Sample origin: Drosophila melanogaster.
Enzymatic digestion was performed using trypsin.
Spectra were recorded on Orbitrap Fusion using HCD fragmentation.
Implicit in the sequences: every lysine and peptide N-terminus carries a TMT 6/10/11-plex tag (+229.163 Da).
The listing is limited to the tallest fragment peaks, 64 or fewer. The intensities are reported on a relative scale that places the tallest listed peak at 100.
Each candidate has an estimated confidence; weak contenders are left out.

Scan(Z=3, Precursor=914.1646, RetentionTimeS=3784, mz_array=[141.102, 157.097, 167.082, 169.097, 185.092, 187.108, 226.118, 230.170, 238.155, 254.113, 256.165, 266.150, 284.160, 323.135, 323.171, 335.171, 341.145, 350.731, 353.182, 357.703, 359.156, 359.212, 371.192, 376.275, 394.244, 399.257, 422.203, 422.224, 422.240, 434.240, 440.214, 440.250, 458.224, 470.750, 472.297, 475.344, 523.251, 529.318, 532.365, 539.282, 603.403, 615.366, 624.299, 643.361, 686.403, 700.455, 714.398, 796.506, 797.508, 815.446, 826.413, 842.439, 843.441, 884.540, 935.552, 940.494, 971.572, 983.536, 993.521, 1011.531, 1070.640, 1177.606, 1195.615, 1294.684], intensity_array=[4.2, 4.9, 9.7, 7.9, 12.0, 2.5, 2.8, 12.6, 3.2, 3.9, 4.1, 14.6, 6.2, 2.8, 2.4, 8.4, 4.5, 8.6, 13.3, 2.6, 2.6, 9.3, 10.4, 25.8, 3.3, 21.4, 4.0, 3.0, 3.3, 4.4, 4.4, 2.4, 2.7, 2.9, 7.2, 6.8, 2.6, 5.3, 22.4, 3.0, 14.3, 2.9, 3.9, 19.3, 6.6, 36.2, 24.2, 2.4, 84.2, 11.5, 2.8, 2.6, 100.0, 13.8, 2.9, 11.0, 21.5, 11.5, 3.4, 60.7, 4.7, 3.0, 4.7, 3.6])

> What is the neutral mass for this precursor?
Result 2739.472 Da; calc: (m/z − 1.00728) × 3.

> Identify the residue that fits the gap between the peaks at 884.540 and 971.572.
Here the gap is 87.032, a match for serine (S) with its residue mass of 87.032.

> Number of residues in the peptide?
Residue count: 24.

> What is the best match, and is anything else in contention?
  ELGNAEPAPSVSSTTVSSPPAGVK (high)

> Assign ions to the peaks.
376.275 = y1 | 475.344 = y2 | 532.365 = y3 | 603.403 = y4 | 700.455 = y5 | 350.731 = y5++ | 797.508 = y6 | 399.257 = y6++ | 884.540 = y7 | 971.572 = y8 | 1070.640 = y9 | 359.212 = b1 | 472.297 = b2 | 529.318 = b3 | 643.361 = b4 | 714.398 = b5 | 843.441 = b6 | 940.494 = b7 | 1011.531 = b8 | 1195.615 = b10 | 1294.684 = b11 | 826.413 = b6-NH3 | 993.521 = b8-H2O | 1177.606 = b10-H2O | 615.366 = a4 | 686.403 = a5 | 815.446 = a6 | 983.536 = a8 | 141.102 = int. PA-CO | 157.097 = int. GV | 167.082 = int. PS-H2O | 169.097 = int. PA | 185.092 = int. PS | 187.108 = int. SV | 226.118 = int. PAG | 266.150 = int. PAP | 284.160 = int. PSV | 323.171 = int. PPAG | 353.182 = int. PAPS | 371.192 = int. PSVS | 422.240 = int. PPAGV | 458.224 = int. PSVSS | 539.282 = int. PAPSVS | 230.170 = intact tag

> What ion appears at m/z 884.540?
The annotation at m/z 884.540 is y7, which stands for the last 7 residues (SPPAGVK), charge 1+.